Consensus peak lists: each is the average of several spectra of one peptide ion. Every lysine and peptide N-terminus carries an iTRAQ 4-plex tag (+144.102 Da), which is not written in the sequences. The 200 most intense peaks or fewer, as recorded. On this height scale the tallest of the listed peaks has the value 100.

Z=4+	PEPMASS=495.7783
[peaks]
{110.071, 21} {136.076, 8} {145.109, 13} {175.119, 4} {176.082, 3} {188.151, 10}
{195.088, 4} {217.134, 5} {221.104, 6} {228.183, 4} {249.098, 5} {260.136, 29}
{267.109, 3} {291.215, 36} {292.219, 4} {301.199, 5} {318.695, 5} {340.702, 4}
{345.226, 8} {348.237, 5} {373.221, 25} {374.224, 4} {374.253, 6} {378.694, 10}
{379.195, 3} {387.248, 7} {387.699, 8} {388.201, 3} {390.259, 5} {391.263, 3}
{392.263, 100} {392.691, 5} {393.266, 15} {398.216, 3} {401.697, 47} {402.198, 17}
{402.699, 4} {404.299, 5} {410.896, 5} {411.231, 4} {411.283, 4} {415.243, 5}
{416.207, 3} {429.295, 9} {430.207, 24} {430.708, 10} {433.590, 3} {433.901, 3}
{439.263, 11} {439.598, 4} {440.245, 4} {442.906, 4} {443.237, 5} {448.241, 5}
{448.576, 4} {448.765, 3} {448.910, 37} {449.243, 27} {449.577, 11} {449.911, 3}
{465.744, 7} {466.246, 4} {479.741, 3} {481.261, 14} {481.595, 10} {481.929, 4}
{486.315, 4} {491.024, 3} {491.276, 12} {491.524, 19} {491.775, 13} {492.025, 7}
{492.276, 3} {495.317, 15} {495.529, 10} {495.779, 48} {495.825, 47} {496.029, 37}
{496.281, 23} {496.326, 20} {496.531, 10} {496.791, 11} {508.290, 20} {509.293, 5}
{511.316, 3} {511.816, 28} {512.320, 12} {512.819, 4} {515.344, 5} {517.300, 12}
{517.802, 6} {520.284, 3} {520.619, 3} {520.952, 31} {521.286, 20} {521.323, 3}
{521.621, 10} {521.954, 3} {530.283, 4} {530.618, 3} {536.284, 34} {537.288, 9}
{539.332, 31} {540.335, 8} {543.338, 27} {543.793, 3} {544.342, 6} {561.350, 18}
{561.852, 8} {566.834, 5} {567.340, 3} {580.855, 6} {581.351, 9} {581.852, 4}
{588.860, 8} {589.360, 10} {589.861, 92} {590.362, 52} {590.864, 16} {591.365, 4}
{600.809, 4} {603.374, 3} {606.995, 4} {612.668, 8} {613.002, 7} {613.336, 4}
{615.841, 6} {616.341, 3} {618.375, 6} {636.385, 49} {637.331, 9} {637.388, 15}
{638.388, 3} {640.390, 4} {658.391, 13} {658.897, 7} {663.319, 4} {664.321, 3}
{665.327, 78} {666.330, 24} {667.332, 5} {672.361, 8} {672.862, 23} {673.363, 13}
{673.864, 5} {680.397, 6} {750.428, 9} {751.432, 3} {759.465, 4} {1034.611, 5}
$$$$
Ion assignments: 291.215 [y1 +K] | 392.263 [y2 +T] | 539.332 [y3 +F] | 636.385 [y4 +P] | 318.695 [y4(2+)] | 750.428 [y5 +N] | 511.816 [y6(2+) +K] | 561.350 [y7(2+) +V] | 589.861 [y8(2+) +G] | 658.391 [y9(2+) +H] | 439.263 [y9(3+)] | 260.136 [b1 +D] | 373.221 [b2 +I] | 536.284 [b3 +Y] | 665.327 [b4 +E] | 401.697 [b5(2+) +H] | 430.207 [b6(2+) +G] | 479.741 [b7(2+) +V] | 615.841 [b8(2+) +K] | 410.896 [b8(3+)] | 672.862 [b9(2+) +N] | 448.910 [b9(3+)] | 481.261 [b10(3+) +P] | 530.283 [b11(3+) +F] | 374.253 [y2-18] | 521.323 [y3-18] | 618.375 [y4-18] | 580.855 [y8-18(2+)] | 581.351 [y8-17(2+)] | 392.691 [b5-18(2+)] | 345.226 [a2] | 508.290 [a3] | 637.331 [a4] | 491.276 [p-18(4+)] | 491.524 [p-17(4+)] | 495.779 [p(4+)] | 195.088 [HG internal] | 249.098 [EH-18 internal] | 267.109 [EH internal] | 387.248 [KN internal] | 429.295 [GVK internal] | 486.315 [VKN internal] | 543.338 [GVKN internal] | 110.071 [Imm-H] | 136.076 [Imm-Y] | 145.109 [intact tag] | 292.219 [y1 M+1] | 374.224 [b2 M+1] | 393.266 [y2 M+1] | 402.198 [b5(2+) M+1] | 402.699 [b5(2+) M+2] | 411.231 [b8(3+) M+1] | 430.708 [b6(2+) M+1] | 439.598 [y9(3+) M+1] | 449.243 [b9(3+) M+1] | 449.577 [b9(3+) M+2] | 449.911 [b9(3+) M+3] | 481.595 [b10(3+) M+1] | 481.929 [b10(3+) M+2] | 491.775 [p-17(4+) M+1] | 492.025 [p-17(4+) M+2] | 492.276 [p-17(4+) M+3] | 496.029 [p(4+) M+1] | 496.281 [p(4+) M+2] | 496.531 [p(4+) M+3] | 509.293 [a3 M+1] | 512.320 [y6(2+) M+1] | 512.819 [y6(2+) M+2] | 530.618 [b11(3+) M+1] | 537.288 [b3 M+1] | 540.335 [y3 M+1] | 544.342 [GVKN internal M+1] | 561.852 [y7(2+) M+1] | 581.852 [y8-17(2+) M+1] | 590.362 [y8(2+) M+1] | 590.864 [y8(2+) M+2] | 591.365 [y8(2+) M+3] | 616.341 [b8(2+) M+1] | 637.388 [y4 M+1] | 638.388 [y4 M+2] | 658.897 [y9(2+) M+1] | 666.330 [b4 M+1] | 667.332 [b4 M+2] | 673.363 [b9(2+) M+1] | 673.864 [b9(2+) M+2] | 751.432 [y5 M+1]
Top candidate: DIYEHGVKNPFTK 99%
PTMs: only the fixed ones
Formula: C83[13C]9H142N21[15N]3O24
Share of listed intensity explained: 76%
Residues whose order the peaks leave open: none

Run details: Sample species: Plasmodium falciparum. Fragmentation by HCD.